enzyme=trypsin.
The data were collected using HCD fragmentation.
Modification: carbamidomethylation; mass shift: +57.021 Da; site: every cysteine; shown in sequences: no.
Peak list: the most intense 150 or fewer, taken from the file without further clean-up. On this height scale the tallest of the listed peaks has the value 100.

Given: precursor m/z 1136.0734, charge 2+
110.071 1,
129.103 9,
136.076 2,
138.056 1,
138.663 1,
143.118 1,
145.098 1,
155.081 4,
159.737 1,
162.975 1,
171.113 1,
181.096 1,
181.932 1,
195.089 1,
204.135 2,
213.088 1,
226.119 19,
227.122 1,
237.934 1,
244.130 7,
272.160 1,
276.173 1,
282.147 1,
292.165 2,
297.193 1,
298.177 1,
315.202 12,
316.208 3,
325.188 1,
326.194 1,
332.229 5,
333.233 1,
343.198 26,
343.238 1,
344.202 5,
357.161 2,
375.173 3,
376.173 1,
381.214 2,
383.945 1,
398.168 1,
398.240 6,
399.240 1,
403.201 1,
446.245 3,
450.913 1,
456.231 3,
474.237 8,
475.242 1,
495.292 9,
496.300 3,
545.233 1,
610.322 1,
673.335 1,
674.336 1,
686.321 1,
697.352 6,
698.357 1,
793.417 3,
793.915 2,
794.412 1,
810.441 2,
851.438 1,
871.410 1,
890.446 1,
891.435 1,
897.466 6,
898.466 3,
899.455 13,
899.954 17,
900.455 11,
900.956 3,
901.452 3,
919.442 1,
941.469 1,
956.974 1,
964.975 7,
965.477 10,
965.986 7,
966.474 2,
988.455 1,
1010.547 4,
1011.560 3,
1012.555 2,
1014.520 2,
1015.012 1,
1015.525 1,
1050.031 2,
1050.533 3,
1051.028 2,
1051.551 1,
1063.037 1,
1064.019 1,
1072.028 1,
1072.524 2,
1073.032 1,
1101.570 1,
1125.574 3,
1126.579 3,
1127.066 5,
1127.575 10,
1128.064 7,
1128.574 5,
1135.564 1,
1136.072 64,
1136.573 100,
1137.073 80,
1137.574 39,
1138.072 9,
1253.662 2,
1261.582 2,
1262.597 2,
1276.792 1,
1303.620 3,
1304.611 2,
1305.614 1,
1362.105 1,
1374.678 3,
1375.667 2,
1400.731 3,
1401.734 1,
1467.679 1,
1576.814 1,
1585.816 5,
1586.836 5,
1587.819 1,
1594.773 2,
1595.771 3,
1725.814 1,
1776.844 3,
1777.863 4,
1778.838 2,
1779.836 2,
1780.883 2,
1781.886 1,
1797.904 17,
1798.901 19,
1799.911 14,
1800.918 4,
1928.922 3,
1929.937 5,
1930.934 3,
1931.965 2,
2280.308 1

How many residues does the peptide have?
It contains 21 residues.

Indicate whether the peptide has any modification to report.
No, nothing to report.

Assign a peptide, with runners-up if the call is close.
ATAVMPDGQFKDISLSDYKGK
Confidence: 99%

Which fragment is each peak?
m/z 129.103: y1-H2O
m/z 136.076: imm(Y)
m/z 143.118: internal AV-CO
m/z 145.098: a2
m/z 155.081: b2-H2O
m/z 171.113: internal AV
m/z 204.135: y2
m/z 213.088: internal PD
m/z 226.119: b3-H2O
m/z 227.122: b3-H2O M+1
m/z 244.130: b3
m/z 272.160: internal TAV
m/z 276.173: internal FK
m/z 292.165: internal YK
m/z 315.202: y3-NH3
m/z 316.208: y3-NH3 M+1
m/z 325.188: b4-H2O
m/z 332.229: y3
m/z 333.233: y3 M+1
m/z 343.198: b4
m/z 344.202: b4 M+1
m/z 398.168: internal PDGQ
m/z 403.201: internal TAVM
m/z 446.245: a5
m/z 456.231: b5-H2O
m/z 474.237: b5
m/z 475.242: b5 M+1
m/z 495.292: y4
m/z 496.300: y4 M+1
m/z 545.233: internal PDGQF
m/z 610.322: y5
m/z 673.335: internal PDGQFK
m/z 686.321: b7
m/z 697.352: y6
m/z 698.357: y6 M+1
m/z 793.417: y14 2+
m/z 793.915: y14 2+ M+1
m/z 794.412: y14 2+ M+2
m/z 810.441: y7
m/z 871.410: b9
m/z 890.446: y16-H2O 2+
m/z 897.466: y8
m/z 898.466: y8 M+1
m/z 899.455: y16 2+
m/z 899.954: y16 2+ M+1
m/z 900.455: y16 2+ M+2
m/z 900.956: y16 2+ M+3
m/z 964.975: y17 2+
m/z 965.477: y17 2+ M+1
m/z 965.986: y17 2+ M+2
m/z 1010.547: y9
m/z 1014.520: y18 2+
m/z 1050.031: y19 2+
m/z 1050.533: y19 2+ M+1
m/z 1051.028: y19 2+ M+2
m/z 1063.037: b20 2+
m/z 1125.574: y10
m/z 1126.579: y10 M+1
m/z 1127.066: prec-H2O 2+
m/z 1127.575: prec-NH3 2+
m/z 1136.072: prec 2+
m/z 1136.573: prec 2+ M+1
m/z 1137.073: prec 2+ M+2
m/z 1137.574: prec 2+ M+3
m/z 1253.662: y11
m/z 1261.582: b12
m/z 1374.678: b13
m/z 1400.731: y12
m/z 1401.734: y12 M+1
m/z 1585.816: y14
m/z 1776.844: b17
m/z 1780.883: y16-NH3
m/z 1781.886: y16-NH3 M+1
m/z 1797.904: y16
m/z 1798.901: y16 M+1
m/z 1799.911: y16 M+2
m/z 1800.918: y16 M+3
m/z 1928.922: y17
m/z 1929.937: y17 M+1
m/z 1930.934: y17 M+2